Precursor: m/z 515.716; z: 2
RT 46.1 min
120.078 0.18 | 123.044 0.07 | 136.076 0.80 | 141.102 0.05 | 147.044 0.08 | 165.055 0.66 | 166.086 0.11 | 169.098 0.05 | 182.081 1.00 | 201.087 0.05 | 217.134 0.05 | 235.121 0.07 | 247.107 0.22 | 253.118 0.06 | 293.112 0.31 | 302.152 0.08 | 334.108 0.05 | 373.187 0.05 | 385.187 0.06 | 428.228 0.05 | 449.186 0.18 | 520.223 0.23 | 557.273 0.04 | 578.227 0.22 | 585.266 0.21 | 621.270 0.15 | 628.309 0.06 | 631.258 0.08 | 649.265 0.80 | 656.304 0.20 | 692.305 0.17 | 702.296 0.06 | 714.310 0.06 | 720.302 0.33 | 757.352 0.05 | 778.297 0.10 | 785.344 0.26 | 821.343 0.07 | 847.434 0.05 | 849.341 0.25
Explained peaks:
136.076,imm Y
141.102,a2
169.098,b2
182.081,y1
201.087,int(EA)
293.112,y2-H2O
302.152,int(PFG)
334.108,int(GM[+15.9949]E)
373.187,b4
449.186,int(PFGM[+15.9949])
520.223,b5
578.227,int(PFGM[+15.9949]E)
585.266,b6-CH4SO
621.270,a6
631.258,b6-H2O
649.265,b6
656.304,b7-CH4SO
692.305,a7
702.296,b7-H2O
720.302,b7
785.344,b8-CH4SO
849.341,b8
Ranked matches:
1) APFGM[+15.9949]EAEY, high
Formula: C46H63N9O16S; Share of listed intensity explained: 73%; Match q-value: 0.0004; Protein's organism: Homo sapiens; Measured neutral mass: 1029.417 Da; Order taken from the database: A1-P2, F3-G4

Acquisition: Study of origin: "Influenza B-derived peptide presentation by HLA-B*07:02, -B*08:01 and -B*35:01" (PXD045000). Sample organism: Homo sapiens. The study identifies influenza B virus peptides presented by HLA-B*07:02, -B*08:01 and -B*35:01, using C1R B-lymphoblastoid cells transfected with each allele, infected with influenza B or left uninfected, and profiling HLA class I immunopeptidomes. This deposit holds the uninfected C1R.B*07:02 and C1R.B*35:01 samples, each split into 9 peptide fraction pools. Conditions of this sample: strain: C1R.B*35:01; material: B-lymphoblastoid cells; genotype: transfected with HLA-B*35:01; treatment: uninfected; extract: HLA class I peptides immunopurified with W6/32 antibody; fraction: pool 9. Keep in mind that nobody digested this sample with a protease before measuring it. Acquisition was done on Q Exactive.